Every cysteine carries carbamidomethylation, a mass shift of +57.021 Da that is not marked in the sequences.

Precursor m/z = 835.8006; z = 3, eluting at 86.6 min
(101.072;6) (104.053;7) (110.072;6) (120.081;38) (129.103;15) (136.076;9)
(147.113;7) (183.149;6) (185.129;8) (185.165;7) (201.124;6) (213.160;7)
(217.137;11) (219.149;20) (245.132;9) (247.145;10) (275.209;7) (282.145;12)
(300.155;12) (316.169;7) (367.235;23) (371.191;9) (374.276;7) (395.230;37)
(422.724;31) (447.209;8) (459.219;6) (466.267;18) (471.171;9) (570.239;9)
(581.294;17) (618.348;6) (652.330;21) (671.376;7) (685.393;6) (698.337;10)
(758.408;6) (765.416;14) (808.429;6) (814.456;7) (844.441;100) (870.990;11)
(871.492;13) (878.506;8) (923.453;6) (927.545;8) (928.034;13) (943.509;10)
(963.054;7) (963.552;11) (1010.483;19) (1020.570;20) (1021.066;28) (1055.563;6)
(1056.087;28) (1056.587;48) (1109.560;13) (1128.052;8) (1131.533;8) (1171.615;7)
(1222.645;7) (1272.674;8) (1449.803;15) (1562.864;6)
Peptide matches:
- (pyro)-QVALADAILINKTDLVPEEDVKK 99%
Mods: cyclisation to pyroglutamate on the N-terminus | Molecular formula: C112H189N27O37 | Error: +2.5 ppm | Order taken from the database: Q1-A3, I10-K12, P17-E18, E19-D20
Fragment matches:
mz,ion
844.441,y_7
1056.587,y_9
395.230,b_4
422.724,y_7++
1056.087,y_19++
1021.066,y_18++ iso1
367.235,a_4
652.330,b_7
1020.570,y_18++
466.267,b_5
581.294,b_6
1449.803,b_14
129.103,y_1-H2O
765.416,b_8
871.492,b_17-NH3++
282.145,b_3
300.155,int LAD
963.552,y_17++ iso1
870.990,y_15++
943.509,y_8
698.337,int PEEDVK
471.171,int PEED
371.191,int ALAD
570.239,int PEEDV
927.545,y_16++
1272.674,y_11
185.129,int AL
878.506,b_9
147.113,y_1
963.054,y_17++
814.456,y_14++
213.160,int LV
275.209,y_2
1171.615,y_10
374.276,y_3
185.165,int LV-CO
1562.864,b_15
618.348,y_5
459.219,int NKTD
101.072,imm. Q
Probably co-isolated: MIMALVSDSALFNTR/2 at m/z 834.93, with b_2 245.132, b_4 447.209, y_7 808.429, y_8 923.453, y_10 1109.560, y_11 1222.645

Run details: Derived from Homo sapiens. Conditions of this sample: extract: whole proteome; method: triplex SILAC (light/medium/heavy), basic reversed-phase fractionation, Q Exactive; silac mix: light DMSO, medium lenalidomide 1 uM, heavy lenalidomide 10 uM; fraction: 09. The peptides come from proteins digested with trypsin. Ion dissociation was performed by HCD.